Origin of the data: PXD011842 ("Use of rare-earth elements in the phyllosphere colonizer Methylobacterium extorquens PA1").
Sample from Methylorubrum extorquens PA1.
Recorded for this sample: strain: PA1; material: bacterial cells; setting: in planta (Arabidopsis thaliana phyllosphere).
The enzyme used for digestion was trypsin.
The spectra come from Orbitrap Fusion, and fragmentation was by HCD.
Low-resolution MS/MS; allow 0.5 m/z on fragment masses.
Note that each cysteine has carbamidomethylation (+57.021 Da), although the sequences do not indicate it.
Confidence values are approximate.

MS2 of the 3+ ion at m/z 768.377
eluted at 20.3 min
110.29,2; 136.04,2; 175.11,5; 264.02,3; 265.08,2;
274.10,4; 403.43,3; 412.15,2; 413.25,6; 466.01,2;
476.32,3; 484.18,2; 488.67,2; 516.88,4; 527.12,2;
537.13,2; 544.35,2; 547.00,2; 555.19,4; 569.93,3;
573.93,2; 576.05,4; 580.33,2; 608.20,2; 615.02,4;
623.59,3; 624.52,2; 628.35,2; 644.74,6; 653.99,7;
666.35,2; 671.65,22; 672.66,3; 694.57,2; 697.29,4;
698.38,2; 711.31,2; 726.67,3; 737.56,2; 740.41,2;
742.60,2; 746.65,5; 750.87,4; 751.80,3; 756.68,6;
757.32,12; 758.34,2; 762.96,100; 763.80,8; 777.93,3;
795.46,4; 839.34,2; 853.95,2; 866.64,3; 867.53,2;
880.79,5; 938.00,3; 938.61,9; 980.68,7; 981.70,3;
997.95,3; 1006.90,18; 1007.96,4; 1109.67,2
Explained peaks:
y1 +R	175.11
y6	795.46
y7 +A	866.64
y8 +N	980.68
y10^2 +HK	623.59
y16^2	938.00
y17^2 +H	1006.90
y17^3	671.65
b4	544.35
b2-H2O	274.10
imm(Y)	136.04
y7 iso1	867.53
y8 iso1	981.70
Sequence: QYHDDQVTAHKNATDLYKR
ID confidence: 0.99
Alternatives: n/a
Molecular formula: C99H151N31O33
Theoretical neutral mass: 2302.1091 Da
Explained intensity: 22%
Backbone bonds with an ion: 8 of 18
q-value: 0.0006
Protein match: DUF305 domain-containing protein (BK022_13360, A0A1S1P4R1)
Organism: Methylorubrum extorquens
Measured neutral mass: 2302.109 Da
Order taken from the database: Q1-Y2, D5-A9, H10-K11, T14-K18